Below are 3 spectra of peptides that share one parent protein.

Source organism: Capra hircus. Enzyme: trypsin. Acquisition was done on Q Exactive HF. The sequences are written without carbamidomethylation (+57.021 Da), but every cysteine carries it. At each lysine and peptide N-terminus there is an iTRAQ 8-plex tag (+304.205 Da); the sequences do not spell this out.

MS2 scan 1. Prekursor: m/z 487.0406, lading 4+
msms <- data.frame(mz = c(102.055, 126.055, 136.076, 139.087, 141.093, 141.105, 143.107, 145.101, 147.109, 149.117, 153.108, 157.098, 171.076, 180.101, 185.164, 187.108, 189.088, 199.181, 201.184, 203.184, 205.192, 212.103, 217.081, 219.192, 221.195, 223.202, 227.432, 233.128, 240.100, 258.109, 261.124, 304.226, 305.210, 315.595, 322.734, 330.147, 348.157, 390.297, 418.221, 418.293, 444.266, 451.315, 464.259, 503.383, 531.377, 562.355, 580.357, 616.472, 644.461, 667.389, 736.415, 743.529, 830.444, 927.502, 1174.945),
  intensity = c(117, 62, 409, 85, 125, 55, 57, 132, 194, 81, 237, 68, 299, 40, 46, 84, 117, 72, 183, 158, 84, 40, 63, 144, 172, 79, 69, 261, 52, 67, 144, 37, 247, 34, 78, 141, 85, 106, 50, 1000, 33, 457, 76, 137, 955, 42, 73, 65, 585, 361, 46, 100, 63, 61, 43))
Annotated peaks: 451.315 y(1) | 580.357 y(2) | 667.389 y(3) | 830.444 y(4) | 927.502 y(5) | 464.259 y(5)++ | 418.293 b(1) | 531.377 b(2) | 644.461 b(3) | 743.529 b(4) | 390.297 a(1) | 503.383 a(2) | 616.472 a(3) | 171.076 internal ST-H2O | 187.108 internal VS | 189.088 internal ST | 217.081 internal SE | 233.128 internal PY-CO | 261.124 internal PY | 102.055 imm. E | 136.076 imm. Y | 305.210 whole tag
Peptide: LLIVSTSPYSEK [very strong, 99%]

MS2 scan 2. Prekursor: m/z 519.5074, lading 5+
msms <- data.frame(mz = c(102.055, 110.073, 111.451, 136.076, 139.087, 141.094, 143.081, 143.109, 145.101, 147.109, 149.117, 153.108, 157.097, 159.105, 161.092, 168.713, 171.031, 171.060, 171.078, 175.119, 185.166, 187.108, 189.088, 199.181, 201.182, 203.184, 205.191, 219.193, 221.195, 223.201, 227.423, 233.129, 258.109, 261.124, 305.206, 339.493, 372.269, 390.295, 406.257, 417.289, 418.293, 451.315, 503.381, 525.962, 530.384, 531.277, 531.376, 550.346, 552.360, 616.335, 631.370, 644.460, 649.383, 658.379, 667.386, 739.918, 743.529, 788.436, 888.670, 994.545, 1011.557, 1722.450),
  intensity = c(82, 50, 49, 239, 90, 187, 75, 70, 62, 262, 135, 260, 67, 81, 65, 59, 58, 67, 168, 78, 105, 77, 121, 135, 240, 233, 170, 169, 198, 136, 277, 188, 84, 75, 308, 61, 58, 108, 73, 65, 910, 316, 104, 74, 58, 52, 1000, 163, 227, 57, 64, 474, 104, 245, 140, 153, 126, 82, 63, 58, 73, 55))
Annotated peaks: 451.315 y(1) | 552.360 y(2) | 667.386 y(3) | 550.346 y(4)++ | 658.379 y(6)++ | 739.918 y(7)++ | 788.436 y(8)++ | 525.962 y(8)+++ | 418.293 b(1) | 531.376 b(2) | 644.460 b(3) | 743.529 b(4) | 649.383 y(3)-H2O | 390.295 a(1) | 503.381 a(2) | 187.108 internal VS | 102.055 imm. E | 136.076 imm. Y
Peptide: LLIVSTSPYSEKDTK [very strong, 99%]

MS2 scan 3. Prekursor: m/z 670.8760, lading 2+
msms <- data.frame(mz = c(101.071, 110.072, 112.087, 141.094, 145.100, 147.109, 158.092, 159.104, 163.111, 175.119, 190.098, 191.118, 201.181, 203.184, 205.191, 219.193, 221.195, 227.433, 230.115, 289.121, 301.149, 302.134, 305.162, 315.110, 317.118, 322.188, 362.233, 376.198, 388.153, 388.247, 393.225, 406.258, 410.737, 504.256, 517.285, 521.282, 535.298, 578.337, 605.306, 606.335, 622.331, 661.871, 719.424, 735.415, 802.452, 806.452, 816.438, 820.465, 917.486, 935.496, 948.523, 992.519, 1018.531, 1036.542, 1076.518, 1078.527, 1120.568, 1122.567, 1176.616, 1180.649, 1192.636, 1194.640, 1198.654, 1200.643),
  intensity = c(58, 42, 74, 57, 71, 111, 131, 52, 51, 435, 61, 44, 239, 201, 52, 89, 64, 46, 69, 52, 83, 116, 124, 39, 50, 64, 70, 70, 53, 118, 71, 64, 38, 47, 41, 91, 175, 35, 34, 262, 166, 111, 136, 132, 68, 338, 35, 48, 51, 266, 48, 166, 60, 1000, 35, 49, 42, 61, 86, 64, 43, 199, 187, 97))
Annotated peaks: 175.119 y(1) | 322.188 y(2) | 393.225 y(3) | 521.282 y(4) | 622.331 y(5) | 735.415 y(6) | 806.452 y(7) | 935.496 y(8) | 406.258 b(1) | 535.298 b(2) | 606.335 b(3) | 719.424 b(4) | 820.465 b(5) | 948.523 b(6) | 158.092 y(1)-NH3 | 305.162 y(2)-NH3 | 376.198 y(3)-NH3 | 504.256 y(4)-NH3 | 605.306 y(5)-NH3 | 917.486 y(8)-H2O | 802.452 b(5)-H2O | 661.871 prec-H2O++ | 230.115 internal TQ | 301.149 internal TQA | 101.071 imm. Q | 112.087 imm. R-NH3
Peptide: TEALTQAFR [very strong, 99%]

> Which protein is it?
RuvB-like helicase (RUVBL2, A0A8C2XW35).

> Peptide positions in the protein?
TEALTQAFR (116-124), LLIVSTSPYSEK (354-365), LLIVSTSPYSEKDTK (354-368).

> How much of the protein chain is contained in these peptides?
Coverage by residue: 24 of 515 (5%).